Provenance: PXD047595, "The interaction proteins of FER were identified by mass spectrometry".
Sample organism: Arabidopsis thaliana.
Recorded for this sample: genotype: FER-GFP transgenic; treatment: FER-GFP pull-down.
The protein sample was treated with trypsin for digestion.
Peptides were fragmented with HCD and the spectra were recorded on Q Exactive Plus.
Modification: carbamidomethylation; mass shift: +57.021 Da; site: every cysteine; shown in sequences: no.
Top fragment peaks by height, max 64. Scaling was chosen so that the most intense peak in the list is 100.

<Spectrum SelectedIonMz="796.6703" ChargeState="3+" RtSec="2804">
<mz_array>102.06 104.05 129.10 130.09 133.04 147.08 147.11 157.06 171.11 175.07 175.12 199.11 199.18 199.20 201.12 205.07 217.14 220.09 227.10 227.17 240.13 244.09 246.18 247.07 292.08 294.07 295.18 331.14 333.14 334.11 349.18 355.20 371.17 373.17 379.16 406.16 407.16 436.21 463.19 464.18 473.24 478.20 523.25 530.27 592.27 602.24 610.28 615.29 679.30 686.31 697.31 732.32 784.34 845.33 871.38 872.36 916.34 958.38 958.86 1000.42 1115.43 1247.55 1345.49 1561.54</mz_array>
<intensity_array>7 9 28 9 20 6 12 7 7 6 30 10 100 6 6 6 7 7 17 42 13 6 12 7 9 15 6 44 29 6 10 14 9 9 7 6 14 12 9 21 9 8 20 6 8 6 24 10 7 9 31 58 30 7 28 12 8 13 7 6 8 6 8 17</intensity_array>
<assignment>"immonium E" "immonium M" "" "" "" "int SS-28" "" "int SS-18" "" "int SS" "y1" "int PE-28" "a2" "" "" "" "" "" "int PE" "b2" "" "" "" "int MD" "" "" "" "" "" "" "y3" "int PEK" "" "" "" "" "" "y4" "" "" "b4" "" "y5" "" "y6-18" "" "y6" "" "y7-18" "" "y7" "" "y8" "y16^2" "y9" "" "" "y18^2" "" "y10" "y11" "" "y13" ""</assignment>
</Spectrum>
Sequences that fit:
* IIMDPEKSEDDDESSSSSSSSR (99%)
Modifications: none; Elemental formula: C92H150N26O46S; Mass error: -1.2 ppm; Intensity explained: 51%; Backbone bonds with an ion: 14 of 21; Residues the ladder does not order: M3-D4, P5-E6, K7-E9